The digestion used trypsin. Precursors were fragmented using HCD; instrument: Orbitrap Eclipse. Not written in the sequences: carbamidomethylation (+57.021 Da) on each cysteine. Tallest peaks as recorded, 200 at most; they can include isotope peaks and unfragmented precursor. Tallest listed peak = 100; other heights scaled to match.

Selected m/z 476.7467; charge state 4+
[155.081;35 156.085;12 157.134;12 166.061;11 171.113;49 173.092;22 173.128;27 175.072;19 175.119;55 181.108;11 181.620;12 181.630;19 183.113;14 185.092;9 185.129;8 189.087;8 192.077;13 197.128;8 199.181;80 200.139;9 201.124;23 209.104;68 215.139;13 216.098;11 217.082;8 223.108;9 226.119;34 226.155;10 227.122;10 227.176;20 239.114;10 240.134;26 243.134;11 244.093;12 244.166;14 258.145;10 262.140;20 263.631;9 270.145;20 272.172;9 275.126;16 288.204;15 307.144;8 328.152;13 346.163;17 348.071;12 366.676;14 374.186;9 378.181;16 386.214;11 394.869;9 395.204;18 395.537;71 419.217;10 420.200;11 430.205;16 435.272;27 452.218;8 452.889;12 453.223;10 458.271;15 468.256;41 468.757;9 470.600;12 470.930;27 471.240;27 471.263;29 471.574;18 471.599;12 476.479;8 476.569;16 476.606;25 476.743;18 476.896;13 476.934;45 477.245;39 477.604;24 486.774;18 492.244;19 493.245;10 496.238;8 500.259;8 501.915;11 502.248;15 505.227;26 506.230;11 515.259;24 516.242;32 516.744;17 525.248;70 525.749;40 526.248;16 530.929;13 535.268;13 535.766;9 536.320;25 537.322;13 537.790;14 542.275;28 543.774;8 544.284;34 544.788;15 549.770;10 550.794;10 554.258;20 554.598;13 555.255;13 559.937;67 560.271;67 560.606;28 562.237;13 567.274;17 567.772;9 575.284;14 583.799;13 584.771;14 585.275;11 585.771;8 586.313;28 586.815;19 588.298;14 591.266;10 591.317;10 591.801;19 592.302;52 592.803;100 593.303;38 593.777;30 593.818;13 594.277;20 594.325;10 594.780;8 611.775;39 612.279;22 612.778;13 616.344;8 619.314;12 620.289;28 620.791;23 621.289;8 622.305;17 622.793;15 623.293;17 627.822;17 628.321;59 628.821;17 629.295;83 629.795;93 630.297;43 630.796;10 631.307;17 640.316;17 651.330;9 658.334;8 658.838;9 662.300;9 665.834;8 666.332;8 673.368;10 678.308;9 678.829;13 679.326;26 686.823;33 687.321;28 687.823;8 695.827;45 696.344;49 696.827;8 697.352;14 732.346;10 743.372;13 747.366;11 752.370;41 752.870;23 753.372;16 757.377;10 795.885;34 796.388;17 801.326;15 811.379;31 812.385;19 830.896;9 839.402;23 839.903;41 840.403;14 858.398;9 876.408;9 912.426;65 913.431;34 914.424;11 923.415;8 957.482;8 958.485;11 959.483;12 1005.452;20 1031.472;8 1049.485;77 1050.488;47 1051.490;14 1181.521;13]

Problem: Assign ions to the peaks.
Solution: y2 +DK 262.140, y5 +GGE 505.227, y7 +NK 747.366, y7 2+ 374.186, y8 +E 876.408, y9 +E 1005.452, y10 2+ +K 567.274, y12 2+ +EQ 695.827, y13 2+ +I 752.370, y13 3+ 501.915, y14 2+ +S 795.885, y14 3+ 530.929, y15 2+ +S 839.402, y15 3+ 559.937, b2 +II 227.176, y8-H2O 858.398, y11-H2O 2+ 622.305, y11-NH3 2+ 622.793, y12-H2O 2+ 686.823, y13-H2O 2+ 743.372, y15-NH3 2+ 830.896, b11-NH3 2+ 627.822, a2 199.181, parent 4+ 476.743, y13 3+ M+1 502.248, y5 M+1 506.230, y15 3+ M+1 560.271, y15 3+ M+2 560.606, y10 2+ M+1 567.772, y11-NH3 2+ M+1 623.293, y12-H2O 2+ M+1 687.321, y12-H2O 2+ M+2 687.823, y13 2+ M+1 752.870, y13 2+ M+2 753.372, y14 2+ M+1 796.388, y15 2+ M+1 839.903, y15 2+ M+2 840.403

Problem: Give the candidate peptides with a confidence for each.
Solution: IISSIEQKEENKGGEDK (prob. 0.99)

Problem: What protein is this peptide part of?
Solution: 14-3-3 protein epsilon (LOC100753603, A0A8C2LRM9), residues 62 to 78.